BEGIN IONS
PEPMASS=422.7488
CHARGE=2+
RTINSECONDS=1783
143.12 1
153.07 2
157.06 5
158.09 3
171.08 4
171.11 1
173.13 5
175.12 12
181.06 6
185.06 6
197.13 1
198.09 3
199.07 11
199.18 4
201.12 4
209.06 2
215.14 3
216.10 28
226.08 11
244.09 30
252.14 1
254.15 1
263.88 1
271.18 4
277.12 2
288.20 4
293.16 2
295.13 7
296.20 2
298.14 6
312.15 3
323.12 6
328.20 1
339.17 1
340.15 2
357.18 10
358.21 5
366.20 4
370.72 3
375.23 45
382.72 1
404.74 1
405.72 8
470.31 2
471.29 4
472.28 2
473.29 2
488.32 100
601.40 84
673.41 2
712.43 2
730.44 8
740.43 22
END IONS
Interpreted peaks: 158.09 [y1-NH3+], 173.13 [internal IS-CO], 175.12 [y1+], 201.12 [internal IS], 216.10 [a2+], 226.08 [b2-H2O+], 244.09 [b2+], 271.18 [y2-NH3+], 288.20 [y2+], 339.17 [b3-H2O+], 340.15 [b3-NH3+], 357.18 [b3+], 358.21 [y3-NH3+], 375.23 [y3+], 470.31 [y4-H2O+], 471.29 [y4-NH3+], 488.32 [y4+], 601.40 [y5+], 712.43 [y6-H2O+], 730.44 [y6+]
Peptide: NEIISIR
Certainty: 99%
Modified residues: none | Precursor mass error: +1.9 ppm | Cleavages seen: 6 of 6

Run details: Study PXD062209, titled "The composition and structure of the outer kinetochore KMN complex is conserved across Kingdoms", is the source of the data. The sample analysed here came from Arabidopsis thaliana. Conditions of this sample: material: cell suspension culture; extract: GSrhino affinity purification, on-bead digest. Digested with trypsin. Source instrument: Q Exactive.